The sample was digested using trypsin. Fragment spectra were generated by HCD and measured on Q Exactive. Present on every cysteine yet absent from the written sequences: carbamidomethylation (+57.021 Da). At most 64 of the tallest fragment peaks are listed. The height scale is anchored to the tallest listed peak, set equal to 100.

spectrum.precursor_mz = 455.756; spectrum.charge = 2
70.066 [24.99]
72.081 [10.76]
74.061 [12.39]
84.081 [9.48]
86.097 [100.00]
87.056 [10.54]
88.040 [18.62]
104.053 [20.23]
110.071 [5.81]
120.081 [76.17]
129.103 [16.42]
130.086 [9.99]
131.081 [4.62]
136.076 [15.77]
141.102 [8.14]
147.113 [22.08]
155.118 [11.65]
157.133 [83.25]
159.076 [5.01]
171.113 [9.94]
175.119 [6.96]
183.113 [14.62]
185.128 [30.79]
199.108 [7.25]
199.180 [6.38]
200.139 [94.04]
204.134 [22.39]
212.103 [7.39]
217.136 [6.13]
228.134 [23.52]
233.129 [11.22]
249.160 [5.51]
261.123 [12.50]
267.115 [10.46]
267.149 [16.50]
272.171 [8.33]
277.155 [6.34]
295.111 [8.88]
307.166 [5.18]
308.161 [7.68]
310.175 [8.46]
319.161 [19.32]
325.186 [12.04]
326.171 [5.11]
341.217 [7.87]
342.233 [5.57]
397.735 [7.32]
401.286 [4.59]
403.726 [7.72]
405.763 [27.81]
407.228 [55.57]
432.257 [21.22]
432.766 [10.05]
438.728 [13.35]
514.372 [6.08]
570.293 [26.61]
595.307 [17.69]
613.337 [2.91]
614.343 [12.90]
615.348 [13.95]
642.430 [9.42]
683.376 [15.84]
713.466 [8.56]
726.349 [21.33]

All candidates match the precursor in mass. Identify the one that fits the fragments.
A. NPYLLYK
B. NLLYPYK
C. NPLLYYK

B: NLLYPYK. Ion matches (b and y): 3 for A, 7 for B and 4 for C.

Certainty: 0.98
Ions assigned: 147.113 -> y1, 310.175 -> y2, 407.228 -> y3, 570.293 -> y4, 683.376 -> y5, 228.134 -> b2, 341.217 -> b3, 129.103 -> y1-18, 130.086 -> y1-17, 87.056 -> a1, 200.139 -> a2, 70.066 -> P immonium, 84.081 -> K-17 immonium, 86.097 -> L/I immonium, 136.076 -> Y immonium